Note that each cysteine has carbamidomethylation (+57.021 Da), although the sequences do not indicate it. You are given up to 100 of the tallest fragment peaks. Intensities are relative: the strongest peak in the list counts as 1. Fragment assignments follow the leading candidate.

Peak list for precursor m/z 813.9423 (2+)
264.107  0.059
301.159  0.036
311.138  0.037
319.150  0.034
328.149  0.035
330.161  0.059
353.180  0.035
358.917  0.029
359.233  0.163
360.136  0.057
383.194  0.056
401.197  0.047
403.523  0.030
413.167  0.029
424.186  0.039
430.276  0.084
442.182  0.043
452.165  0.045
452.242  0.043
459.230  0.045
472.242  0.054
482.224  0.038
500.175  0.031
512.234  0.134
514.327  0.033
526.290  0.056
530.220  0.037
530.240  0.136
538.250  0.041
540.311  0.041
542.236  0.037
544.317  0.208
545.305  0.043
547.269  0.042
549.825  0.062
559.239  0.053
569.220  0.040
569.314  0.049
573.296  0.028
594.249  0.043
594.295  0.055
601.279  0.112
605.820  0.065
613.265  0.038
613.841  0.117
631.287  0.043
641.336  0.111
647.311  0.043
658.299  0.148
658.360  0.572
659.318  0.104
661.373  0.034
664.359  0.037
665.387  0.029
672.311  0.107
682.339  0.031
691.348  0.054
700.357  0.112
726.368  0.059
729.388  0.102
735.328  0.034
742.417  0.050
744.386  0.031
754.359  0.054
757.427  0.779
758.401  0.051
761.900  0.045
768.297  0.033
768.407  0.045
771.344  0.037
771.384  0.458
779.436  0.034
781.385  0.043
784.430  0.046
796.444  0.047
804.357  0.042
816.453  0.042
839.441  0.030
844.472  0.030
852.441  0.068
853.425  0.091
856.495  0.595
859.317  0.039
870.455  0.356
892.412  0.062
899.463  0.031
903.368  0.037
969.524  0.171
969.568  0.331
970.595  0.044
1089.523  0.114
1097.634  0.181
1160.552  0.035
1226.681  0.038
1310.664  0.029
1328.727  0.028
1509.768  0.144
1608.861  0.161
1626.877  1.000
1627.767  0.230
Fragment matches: 359.233 y3 +ALR, 430.276 y4 +A, 544.317 y5 +N, 658.360 y6 +N, 757.427 y7 +V, 856.495 y8 +V, 969.568 y9 +L, 1097.634 y10 +Q, 1226.681 y11 +E, 613.841 y11^2+, 664.359 y12^2+ +T, 401.197 b4, 530.240 b5 +E, 658.299 b6 +Q, 771.384 b7 +L, 870.455 b8 +V, 969.524 b9 +V, 641.336 y6-NH3, 1509.768 y14-H2O, 383.194 b4-H2O, 512.234 b5-H2O, 754.359 b7-NH3, 852.441 b8-H2O, 853.425 b8-NH3, 1626.877 prec, 360.136 int ETE
Best match: VAETEQLVVNNAALR, confident
Mods: none | Formula: C69H119N21O24 | Precursor error: -2.2 ppm | Bond coverage: 10 of 14 | Taxon: Akkermansia muciniphila | Observed mass: 1625.870 Da

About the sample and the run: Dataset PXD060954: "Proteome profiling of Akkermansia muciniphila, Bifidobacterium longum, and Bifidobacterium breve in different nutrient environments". The sample analysed here came from Akkermansia muciniphila ATCC BAA-835. Sample conditions: strain: ATCC BAA-835; treatment: monoculture; medium: BHI base medium; material: cell pellet; time: 24 h. Protein digestion was performed with trypsin. The mass spectrometer was timsTOF Pro.